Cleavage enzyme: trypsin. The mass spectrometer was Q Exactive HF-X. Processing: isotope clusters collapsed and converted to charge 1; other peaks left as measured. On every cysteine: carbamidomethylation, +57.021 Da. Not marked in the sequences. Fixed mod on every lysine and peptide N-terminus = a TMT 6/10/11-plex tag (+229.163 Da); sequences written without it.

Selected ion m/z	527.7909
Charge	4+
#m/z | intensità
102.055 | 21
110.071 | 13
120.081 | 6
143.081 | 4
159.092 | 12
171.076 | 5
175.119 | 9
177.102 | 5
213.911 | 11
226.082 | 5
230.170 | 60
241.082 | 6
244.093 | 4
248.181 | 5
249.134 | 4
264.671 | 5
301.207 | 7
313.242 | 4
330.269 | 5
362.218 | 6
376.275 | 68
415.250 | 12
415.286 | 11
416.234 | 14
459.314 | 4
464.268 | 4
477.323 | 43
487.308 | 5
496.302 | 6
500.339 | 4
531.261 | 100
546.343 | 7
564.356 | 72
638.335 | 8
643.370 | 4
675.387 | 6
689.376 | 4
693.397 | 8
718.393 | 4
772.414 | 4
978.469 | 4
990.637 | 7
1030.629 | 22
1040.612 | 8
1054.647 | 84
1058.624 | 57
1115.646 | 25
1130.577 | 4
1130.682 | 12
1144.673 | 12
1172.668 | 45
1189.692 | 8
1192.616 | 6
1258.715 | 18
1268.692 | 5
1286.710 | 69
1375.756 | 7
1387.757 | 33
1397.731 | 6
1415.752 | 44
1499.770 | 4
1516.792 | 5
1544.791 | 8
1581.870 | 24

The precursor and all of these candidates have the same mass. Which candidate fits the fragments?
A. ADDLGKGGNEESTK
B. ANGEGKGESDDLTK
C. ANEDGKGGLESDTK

ADDLGKGGNEESTK, listed as A.

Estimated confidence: very strong, 99%
Fragment ions: y1 at 376.275 | y2 at 477.323 | y3 at 564.356 | y4 at 693.397 | b1 at 301.207 | b2 at 416.234 | b3 at 531.261 | b6 at 1058.624 | b7 at 1115.646 | b8 at 1172.668 | b9 at 1286.710 | b10 at 1415.752 | b11 at 1544.791 | y2-H2O at 459.314 | y3-H2O at 546.343 | y4-H2O at 675.387 | b6-H2O at 1040.612 | b9-H2O at 1268.692 | b10-H2O at 1397.731 | a6 at 1030.629 | a8 at 1144.673 | a9 at 1258.715 | a10 at 1387.757 | a11 at 1516.792 | internal NE-H2O at 226.082 | internal NE at 244.093 | internal GK at 415.286 | immonium E at 102.055 | intact tag at 230.170